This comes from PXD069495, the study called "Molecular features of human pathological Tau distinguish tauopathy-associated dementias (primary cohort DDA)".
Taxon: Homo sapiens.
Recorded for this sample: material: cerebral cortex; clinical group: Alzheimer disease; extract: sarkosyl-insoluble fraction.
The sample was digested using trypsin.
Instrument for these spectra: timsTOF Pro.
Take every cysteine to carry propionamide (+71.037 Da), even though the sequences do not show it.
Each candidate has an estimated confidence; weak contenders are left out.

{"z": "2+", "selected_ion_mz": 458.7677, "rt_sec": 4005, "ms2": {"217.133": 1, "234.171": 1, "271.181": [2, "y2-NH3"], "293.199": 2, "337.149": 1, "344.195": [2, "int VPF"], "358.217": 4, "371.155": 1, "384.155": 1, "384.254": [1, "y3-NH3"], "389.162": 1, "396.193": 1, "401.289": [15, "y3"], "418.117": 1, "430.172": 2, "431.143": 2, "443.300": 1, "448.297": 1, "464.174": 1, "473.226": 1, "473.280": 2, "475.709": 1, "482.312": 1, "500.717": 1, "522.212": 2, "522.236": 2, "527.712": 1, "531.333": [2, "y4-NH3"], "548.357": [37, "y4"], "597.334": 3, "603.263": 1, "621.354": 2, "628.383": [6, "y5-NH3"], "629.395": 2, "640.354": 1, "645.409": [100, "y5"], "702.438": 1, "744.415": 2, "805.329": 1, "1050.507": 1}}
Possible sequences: {"DGVPFILR": 0.70, "anything else": 0.30}
Observed mass: 915.521 Da